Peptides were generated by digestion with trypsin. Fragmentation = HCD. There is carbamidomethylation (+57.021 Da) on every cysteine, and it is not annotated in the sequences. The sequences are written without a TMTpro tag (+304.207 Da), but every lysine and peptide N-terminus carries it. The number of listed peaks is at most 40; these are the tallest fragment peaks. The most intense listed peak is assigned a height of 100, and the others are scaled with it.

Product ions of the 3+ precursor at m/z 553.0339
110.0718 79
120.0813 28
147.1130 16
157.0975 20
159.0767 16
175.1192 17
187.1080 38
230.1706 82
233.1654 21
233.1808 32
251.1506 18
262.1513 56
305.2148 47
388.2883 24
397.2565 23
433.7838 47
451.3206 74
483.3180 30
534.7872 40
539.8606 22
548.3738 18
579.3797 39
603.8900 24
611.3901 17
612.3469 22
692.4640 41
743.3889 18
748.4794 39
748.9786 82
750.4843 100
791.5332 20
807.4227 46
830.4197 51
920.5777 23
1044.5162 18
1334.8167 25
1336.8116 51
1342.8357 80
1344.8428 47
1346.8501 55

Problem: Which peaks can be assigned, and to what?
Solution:
305.2148: tag ion
451.3206: y1
483.3180: b3++
539.8606: b4++
579.3797: y3
603.8900: b6++
692.4640: y4
920.5777: y6

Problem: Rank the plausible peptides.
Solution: KDILGAK
ID confidence: 95%

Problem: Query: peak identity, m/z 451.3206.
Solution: The ion observed at m/z 451.3206 is y1. It represents the last residue (K), charge 1+.